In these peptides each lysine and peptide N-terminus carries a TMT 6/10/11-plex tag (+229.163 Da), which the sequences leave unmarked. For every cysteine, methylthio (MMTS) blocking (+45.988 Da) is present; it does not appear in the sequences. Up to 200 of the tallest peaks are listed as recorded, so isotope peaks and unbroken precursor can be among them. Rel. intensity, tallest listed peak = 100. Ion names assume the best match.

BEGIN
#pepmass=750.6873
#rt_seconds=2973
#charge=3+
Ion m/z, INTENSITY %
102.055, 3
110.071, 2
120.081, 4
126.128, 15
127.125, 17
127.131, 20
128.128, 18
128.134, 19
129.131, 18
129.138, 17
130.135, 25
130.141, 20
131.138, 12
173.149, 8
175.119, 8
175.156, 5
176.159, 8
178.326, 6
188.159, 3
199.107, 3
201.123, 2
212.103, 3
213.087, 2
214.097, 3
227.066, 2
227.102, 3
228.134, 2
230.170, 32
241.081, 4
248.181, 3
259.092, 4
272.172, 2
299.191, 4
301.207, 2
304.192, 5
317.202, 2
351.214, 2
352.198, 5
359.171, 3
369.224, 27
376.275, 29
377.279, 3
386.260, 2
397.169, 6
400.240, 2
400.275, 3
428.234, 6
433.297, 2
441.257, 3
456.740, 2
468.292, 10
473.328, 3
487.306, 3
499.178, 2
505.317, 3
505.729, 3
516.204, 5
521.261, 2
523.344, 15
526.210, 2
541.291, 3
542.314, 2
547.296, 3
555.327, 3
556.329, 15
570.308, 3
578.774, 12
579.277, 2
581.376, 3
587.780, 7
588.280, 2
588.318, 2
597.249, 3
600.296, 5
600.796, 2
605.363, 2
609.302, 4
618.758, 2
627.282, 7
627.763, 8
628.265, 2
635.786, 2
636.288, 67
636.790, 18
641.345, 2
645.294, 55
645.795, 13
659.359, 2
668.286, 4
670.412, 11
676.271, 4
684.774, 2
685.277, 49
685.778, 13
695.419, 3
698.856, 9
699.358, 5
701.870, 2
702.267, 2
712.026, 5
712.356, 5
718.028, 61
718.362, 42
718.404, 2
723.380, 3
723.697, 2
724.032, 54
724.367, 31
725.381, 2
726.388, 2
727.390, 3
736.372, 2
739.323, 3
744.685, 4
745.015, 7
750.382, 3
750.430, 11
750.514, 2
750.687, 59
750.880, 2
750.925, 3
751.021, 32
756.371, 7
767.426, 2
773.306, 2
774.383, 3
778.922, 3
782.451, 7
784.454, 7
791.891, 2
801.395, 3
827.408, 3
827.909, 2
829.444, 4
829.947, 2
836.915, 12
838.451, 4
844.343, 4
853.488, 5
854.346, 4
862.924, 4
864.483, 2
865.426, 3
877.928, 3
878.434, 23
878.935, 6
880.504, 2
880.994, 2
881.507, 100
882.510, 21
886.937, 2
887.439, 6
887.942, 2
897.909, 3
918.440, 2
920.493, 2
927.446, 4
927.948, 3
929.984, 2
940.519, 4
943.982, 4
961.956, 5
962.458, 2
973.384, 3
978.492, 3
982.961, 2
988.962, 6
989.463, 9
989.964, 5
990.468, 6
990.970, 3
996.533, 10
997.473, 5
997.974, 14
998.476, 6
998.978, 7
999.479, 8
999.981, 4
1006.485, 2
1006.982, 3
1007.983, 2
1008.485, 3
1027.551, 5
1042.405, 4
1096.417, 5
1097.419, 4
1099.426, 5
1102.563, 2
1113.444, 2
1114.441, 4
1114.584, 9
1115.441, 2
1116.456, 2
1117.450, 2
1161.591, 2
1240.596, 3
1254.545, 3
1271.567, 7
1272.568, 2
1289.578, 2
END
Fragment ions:
imm(E) 102.055
imm(F) 120.081
reporter 126.128
reporter 127.125
reporter 127.131
reporter 128.128
reporter 128.134
reporter 129.131
reporter 129.138
reporter 130.135
reporter 130.141
reporter 131.138
internal-PN 212.103
internal-DP 213.087
cleaved tag 230.170
internal-PNF 359.171
y1 376.275
y1 13C 377.279
b1 397.169
b2-H3PO4 428.234
y5²⁺ 441.257
b7-H3PO4²⁺ 456.740
b7²⁺ 505.729
internal-DRED 516.204
b8-H3PO4²⁺ 521.261
y2 523.344
b2 526.210
b4-H3PO4 570.308
b9-H3PO4²⁺ 578.774
b9-H3PO4²⁺ 13C 579.277
b3 597.249
b9-H2O²⁺ 618.758
b9²⁺ 627.763
b9²⁺ 13C 628.265
b10-H3PO4²⁺ 636.288
b10-H3PO4²⁺ 13C 636.790
b5-H3PO4 641.345
b4 668.286
y3 670.412
b10-H2O²⁺ 676.271
b10²⁺ 685.277
b10²⁺ 13C 685.778
y9²⁺ 698.856
y9²⁺ 13C 699.358
prec-H3PO4³⁺ 718.028
prec-H3PO4³⁺ 13C 718.362
b5 739.323
prec-H2O³⁺ 744.685
prec-NH3³⁺ 745.015
prec³⁺ 750.687
prec³⁺ 13C 751.021
y10²⁺ 756.371
y4-NH3 767.426
y4 784.454
y11²⁺ 791.891
y12²⁺ 827.408
y12²⁺ 13C 827.909
b6 854.346
y13²⁺ 862.924
y5-NH3 864.483
y5 881.507
y5 13C 882.510
y14-H2O²⁺ 918.440
y14²⁺ 927.446
y14²⁺ 13C 927.948
y6 996.533
y8 1240.596
b10-H3PO4 1271.567
b10-H3PO4 13C 1272.568
Candidate sequences:
#1 S[+79.9663]EAAADREDDPNFFK	near certain
Cleavages seen: 13 of 14; Taxon: Mus musculus; Precursor neutral mass: 2249.040 Da; Specificity: one end was not made by the enzyme

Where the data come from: Sample organism: Mus musculus. The sample: strain: C57BL/6J; material: quadriceps muscle; extract: TiO2 phosphopeptide enrichment (acetyl-lysine flow-through); sex: female; mixed groups: young, aged, aged + Corylin, pooled reference. The digest was prepared with trypsin. These spectra were measured on Orbitrap Fusion Lumos.